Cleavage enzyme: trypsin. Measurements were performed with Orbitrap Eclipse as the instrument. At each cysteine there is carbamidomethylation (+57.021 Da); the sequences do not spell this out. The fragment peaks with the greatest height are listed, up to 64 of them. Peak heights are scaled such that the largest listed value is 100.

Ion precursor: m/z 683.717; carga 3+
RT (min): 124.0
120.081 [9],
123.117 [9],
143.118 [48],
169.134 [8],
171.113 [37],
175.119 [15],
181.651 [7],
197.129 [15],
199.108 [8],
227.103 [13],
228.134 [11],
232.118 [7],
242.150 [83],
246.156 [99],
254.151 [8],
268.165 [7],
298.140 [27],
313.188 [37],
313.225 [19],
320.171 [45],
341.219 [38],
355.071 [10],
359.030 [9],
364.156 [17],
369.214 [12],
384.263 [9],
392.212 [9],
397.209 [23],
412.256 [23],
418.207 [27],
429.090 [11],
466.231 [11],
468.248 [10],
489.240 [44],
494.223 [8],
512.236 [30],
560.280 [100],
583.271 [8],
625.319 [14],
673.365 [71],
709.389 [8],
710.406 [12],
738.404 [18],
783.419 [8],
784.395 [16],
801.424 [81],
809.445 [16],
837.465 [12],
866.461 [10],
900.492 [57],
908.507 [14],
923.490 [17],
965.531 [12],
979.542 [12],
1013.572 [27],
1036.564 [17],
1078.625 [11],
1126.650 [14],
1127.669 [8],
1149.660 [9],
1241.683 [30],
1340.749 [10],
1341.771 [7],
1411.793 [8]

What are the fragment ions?
y1 175.119
y2 246.156
y4 418.207
y5 489.240
y6 560.280
y7 673.365
y8 801.424
y9 900.492
y10 1013.572
y11 1126.650
y12 1241.683
y13 1340.749
y14 1411.793
b2 171.113
b3 242.150
b4 341.219
b5 412.256
b8 709.389
b10 923.490
b11 1036.564
b12 1149.660
y8-18 783.419
y8-17 784.395
y8-18^2 392.212
a2 143.118
a4 313.225
a5 384.263
internal-PE-28 199.108
internal-PE 227.103
internal-VQ 228.134
internal-VAP 268.165
internal-APE 298.140
internal-QLA 313.188
internal-VAPE 397.209
internal-PEAVD 512.236
internal-PEAVDL 625.319

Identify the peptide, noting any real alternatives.
AVAVAPEAVDLLVQLAAGDAR
Probability correct: 0.99
Competing matches: none in contention

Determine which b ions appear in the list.
b2, b3, b4, b5, b8, b10, b11 and b12.

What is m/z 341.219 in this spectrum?
m/z: 341.219 | Ion: b4 | Description: the first 4 residues (AVAV), charge 1+